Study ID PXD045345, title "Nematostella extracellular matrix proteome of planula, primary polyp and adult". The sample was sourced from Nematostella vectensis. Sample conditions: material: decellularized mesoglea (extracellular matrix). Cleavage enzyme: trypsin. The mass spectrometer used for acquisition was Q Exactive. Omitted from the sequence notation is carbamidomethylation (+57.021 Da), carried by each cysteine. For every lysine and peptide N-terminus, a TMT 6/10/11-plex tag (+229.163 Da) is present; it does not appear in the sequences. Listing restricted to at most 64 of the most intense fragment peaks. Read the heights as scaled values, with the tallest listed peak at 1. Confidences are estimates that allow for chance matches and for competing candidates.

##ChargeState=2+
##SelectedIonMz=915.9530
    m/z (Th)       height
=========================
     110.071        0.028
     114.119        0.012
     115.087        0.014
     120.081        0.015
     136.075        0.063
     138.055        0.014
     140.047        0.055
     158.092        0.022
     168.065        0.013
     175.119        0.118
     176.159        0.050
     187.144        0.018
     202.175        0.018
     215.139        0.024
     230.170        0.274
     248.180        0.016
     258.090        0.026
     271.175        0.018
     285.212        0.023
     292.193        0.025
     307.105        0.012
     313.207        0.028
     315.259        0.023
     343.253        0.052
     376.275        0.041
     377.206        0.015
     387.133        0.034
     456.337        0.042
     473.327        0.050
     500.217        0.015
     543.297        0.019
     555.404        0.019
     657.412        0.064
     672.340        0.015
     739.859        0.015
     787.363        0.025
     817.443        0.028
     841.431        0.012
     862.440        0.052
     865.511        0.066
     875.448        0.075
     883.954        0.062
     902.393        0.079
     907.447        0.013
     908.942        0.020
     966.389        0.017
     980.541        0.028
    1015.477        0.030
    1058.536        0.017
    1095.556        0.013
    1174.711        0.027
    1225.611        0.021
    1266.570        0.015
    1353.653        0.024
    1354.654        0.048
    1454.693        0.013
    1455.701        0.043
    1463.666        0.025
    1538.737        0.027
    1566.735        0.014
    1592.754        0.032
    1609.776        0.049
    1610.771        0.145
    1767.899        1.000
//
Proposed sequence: M[+15.9949]TEEDDIYSLTIR
Confidence: highly likely, 90%
Mods: oxidation on M1
Formula: C75[13C]4H128N17[15N]O29S
Monoisotopic mass: 1829.8920 Da
Share of listed intensity explained: 28%
Cleavages seen: 6 of 12
From protein: Ig-like domain-containing protein (NEMVEDRAFT_v1g80763, A7RGM1)
Position in protein: 217-229
Protein's organism: Nematostella vectensis
Observed mass: 1829.891 Da
What each peak is:
136.08	imm(Y)
158.09	y1-NH3
175.12	y1
230.17	whole tag
271.18	y2-NH3
377.21	b1
543.30	b3-CH4SO
672.34	b4-CH4SO
787.36	b5-CH4SO
865.51	y7
883.95	p-CH4SO^2
902.39	b6-CH4SO
907.45	p-NH3^2
966.39	b6
980.54	y8
1015.48	b7-CH4SO
1095.56	y9
1353.65	y11
1454.69	y12